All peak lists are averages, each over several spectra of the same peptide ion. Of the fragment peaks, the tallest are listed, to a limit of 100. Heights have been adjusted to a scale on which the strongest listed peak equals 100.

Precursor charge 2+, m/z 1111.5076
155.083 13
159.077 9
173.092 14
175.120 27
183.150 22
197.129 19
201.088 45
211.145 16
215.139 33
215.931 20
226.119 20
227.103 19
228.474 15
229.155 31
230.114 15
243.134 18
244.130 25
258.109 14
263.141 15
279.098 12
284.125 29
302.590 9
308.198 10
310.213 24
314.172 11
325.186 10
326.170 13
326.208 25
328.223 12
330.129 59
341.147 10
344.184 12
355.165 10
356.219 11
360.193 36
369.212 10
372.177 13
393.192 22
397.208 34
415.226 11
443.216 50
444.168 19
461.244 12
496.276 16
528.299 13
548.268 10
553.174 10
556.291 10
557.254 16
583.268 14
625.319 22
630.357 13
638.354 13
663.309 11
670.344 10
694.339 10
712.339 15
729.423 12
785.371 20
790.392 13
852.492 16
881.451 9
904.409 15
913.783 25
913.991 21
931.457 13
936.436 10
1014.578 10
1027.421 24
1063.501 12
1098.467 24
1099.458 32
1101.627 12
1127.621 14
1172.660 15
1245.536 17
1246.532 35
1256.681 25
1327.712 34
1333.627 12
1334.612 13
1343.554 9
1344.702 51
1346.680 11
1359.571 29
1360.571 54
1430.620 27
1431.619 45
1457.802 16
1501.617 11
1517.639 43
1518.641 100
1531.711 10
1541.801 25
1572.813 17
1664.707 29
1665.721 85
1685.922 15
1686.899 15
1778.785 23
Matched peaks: 175.120 [y1]; 393.192 [y3]; 201.088 [b2]; 330.129 [b3]; 443.216 [b4]; 556.291 [b5]; 790.392 [b7]; 1343.554 [y12-H2O]; 1501.617 [y14-H2O]; 173.092 [a2]; 415.226 [a4]; 528.299 [a5]
Interpretation: AEELLFSANFACPICGYSMR
Estimated confidence: 90%
Mods: none; Cleavages seen: 7 of 19; Residues whose order the peaks leave open: A1-E2, F6-S7, A8-Y17, S18-M19

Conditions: organism=Escherichia coli. Frag. method: HCD.